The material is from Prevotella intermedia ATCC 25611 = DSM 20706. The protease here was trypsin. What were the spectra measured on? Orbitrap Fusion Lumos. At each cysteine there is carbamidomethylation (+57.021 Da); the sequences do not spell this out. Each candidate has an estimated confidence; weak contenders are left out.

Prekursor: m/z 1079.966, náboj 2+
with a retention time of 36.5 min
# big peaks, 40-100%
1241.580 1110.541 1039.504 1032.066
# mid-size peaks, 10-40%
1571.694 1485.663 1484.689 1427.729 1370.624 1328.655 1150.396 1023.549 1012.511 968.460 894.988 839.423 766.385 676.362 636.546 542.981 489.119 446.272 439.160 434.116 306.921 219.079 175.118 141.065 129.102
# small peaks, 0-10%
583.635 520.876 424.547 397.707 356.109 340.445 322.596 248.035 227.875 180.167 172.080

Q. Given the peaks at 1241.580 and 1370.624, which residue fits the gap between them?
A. Gap of 129.044 observed, consistent with residue mass 129.043 for glutamate (E).

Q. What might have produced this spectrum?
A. GTEADNSNEMAAEYTETVAR, probability 99%

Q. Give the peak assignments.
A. 141.065 [b2-H2O]; 175.118 [y1]; 446.272 [y4]; 676.362 [y6]; 839.423 [y7]; 968.460 [y8]; 1039.504 [y9]; 1110.541 [y10]; 1241.580 [y11]; 1370.624 [y12]; 1571.694 [y14]

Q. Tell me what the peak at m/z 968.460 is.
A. At m/z 968.460: y8, corresponding to the last 8 residues (EYTETVAR), charge 1+.

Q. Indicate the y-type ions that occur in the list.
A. y1, y4, y6, y7, y8, y9, y10, y11, y12 and y14.

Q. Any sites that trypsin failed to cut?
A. Zero.

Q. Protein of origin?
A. Alpha-amylase (CTI16_05810, A0AAJ3VCC4), residues 184 to 203.